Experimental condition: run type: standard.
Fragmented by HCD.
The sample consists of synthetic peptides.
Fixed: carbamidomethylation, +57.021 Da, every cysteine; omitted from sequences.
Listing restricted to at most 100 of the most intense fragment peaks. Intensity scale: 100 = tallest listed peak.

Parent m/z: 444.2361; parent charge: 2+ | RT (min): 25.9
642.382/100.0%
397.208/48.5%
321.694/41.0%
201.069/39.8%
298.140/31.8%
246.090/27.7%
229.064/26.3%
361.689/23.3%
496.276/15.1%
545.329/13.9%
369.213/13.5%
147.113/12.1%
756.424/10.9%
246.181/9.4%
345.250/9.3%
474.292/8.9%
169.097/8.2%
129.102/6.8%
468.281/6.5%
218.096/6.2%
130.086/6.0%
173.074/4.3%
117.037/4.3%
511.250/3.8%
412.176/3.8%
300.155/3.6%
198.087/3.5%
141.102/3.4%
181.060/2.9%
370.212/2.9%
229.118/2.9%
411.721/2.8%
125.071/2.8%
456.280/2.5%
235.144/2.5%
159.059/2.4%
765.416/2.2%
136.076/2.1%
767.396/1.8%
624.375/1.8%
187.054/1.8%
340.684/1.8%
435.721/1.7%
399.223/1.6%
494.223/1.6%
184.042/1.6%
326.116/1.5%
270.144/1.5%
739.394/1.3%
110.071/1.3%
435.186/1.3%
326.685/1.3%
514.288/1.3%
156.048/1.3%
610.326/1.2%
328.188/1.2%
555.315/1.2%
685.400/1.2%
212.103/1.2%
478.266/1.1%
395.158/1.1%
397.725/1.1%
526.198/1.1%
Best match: MNPAEVVK
Certainty: confident
PTMs: none
Bonds covered: 7 of 7
Observed mass: 886.458 Da
Order taken from the database: none
Peak labels:
129.10 y1-H2O
130.09 y1-NH3
141.10 internal PA-CO
147.11 y1
169.10 internal PA
212.10 internal NP
218.10 a2
229.06 b2-NH3
229.12 internal EV
246.09 b2
246.18 y2
298.14 internal PAE
300.16 internal AEV
321.69 y6^2
326.12 b3-NH3
328.19 internal EVV
345.25 y3
397.21 internal PAEV
399.22 internal AEVV
435.72 p-NH3^2
456.28 y4-H2O
474.29 y4
496.28 internal PAEVV
526.20 b5-NH3
545.33 y5
624.38 y6-H2O
642.38 y6
739.39 y7-NH3
756.42 y7